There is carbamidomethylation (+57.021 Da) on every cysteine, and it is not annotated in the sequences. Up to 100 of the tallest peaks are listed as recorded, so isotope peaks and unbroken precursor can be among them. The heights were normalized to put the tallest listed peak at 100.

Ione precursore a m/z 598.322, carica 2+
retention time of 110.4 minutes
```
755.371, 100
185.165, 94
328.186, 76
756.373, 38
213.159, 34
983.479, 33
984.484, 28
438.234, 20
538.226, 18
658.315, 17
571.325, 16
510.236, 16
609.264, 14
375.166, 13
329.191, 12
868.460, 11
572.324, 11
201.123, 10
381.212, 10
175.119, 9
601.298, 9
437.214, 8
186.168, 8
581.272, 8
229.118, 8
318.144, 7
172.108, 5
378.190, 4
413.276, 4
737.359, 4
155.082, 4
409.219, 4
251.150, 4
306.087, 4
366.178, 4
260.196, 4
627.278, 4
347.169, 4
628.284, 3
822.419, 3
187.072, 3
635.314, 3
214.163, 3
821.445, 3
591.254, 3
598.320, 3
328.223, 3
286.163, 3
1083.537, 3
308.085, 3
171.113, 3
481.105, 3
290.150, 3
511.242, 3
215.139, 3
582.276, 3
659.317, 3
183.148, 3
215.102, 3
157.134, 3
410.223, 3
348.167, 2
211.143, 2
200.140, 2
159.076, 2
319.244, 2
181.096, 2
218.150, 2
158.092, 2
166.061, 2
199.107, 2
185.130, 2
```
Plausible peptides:
#1 LVDLPGYGYAK - 99%
Modified residues: none; Calculated mass: 1194.6285 Da; Bond coverage: 8 of 10; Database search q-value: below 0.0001; Taxon: Pseudomonas aeruginosa; Order taken from the database: L1-V2, A10-K11
Fragment annotation:
218.150,y2+
381.212,y3+
438.234,y4+
601.298,y5+
658.315,y6+
755.371,y7+
378.190,y7++
868.460,y8+
983.479,y9+
213.159,b2+
328.186,b3+
200.140,y2-H2O+
201.123,y2-NH3+
185.165,a2+
598.320,parent++
155.082,int(PG)
183.148,int(LP-CO)
211.143,int(LP)
215.102,int(VD)
229.118,int(DL)
318.144,int(PGY)
375.166,int(PGYG)
538.226,int(PGYGY)
609.264,int(PGYGYA)
186.168,a2+ isotope
214.163,b2+ isotope
329.191,b3+ isotope
659.317,y6+ isotope
756.373,y7+ isotope
984.484,y9+ isotope

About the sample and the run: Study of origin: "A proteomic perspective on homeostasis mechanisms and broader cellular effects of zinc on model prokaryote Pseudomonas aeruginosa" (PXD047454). Source organism: Pseudomonas aeruginosa PAO1. Sample conditions: material: cells; medium: M9 minimal medium; time: 16 h (mid-log phase). The digest was prepared with trypsin. MS instrument: Q Exactive.